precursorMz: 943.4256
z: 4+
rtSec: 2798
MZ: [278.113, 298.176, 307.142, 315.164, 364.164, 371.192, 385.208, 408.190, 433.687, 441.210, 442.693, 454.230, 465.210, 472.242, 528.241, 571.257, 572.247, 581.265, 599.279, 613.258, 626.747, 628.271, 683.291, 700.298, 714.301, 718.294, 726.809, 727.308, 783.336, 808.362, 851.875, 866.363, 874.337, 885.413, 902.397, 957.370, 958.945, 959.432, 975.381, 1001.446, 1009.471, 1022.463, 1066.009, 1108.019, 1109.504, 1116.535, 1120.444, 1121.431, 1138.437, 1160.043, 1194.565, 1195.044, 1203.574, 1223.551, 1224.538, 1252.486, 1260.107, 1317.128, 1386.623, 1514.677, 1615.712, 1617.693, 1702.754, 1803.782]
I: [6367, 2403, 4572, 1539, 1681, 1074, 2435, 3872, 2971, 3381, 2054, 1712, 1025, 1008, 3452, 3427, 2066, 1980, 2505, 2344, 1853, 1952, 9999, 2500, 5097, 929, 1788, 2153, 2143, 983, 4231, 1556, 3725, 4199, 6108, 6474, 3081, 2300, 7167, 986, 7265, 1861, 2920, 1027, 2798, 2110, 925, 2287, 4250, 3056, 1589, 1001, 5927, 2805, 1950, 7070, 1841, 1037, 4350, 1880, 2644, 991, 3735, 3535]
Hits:
- TPQNSADC[Carbamidomethyl]TYNLSSTLTLTSTQYNSHK[Carbamidomethyl]EYTC[Carbamidomethyl]K, possible
- TPQNSADC[Carbamidomethyl]TYNLSSTLTLTSTQYNSH[Carbamidomethyl]KEYTC[Carbamidomethyl]K, unlikely
The peaks do not settle the modification site.
Observed mass: 3769.673 Da
Assigned peaks (best match):
mz,ion
278.113,YN internal
307.142,y2
315.164,K[Carbamidomethyl]E internal
408.190,y3
441.210,b4
528.241,b5
571.257,y4
581.265,b6-H2O
599.279,b6
613.258,PQNSAD internal
700.298,y5
714.301,b7
808.362,y12²⁺
851.875,y13²⁺
874.337,b8
885.413,y6
902.397,y14²⁺
957.370,b9-H2O
958.945,y15²⁺
975.381,b9
1009.471,y16²⁺
1022.463,y7
1066.009,y17²⁺
1108.019,y18-NH3²⁺
1109.504,y8
1116.535,y18²⁺
1120.444,b10-H2O
1121.431,b10-NH3
1138.437,b10
1160.043,y19²⁺
1194.565,y20-H2O²⁺
1195.044,y20-NH3²⁺
1203.574,y20²⁺
1223.551,y9
1252.486,b11
1260.107,y21²⁺
1317.128,y22²⁺
1386.623,y10
1514.677,y11
1615.712,y12
1702.754,y13
1803.782,y14

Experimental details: Source species: Homo sapiens. The sample: strain: WiT49; material: cell lysate immunoprecipitate; genotype: CTCF overexpression; treatment: anti-CTCF immunoprecipitation; lysate pretreatment: none. Enzyme: trypsin. Acquisition details: instrument Q Exactive HF, fragmentation HCD.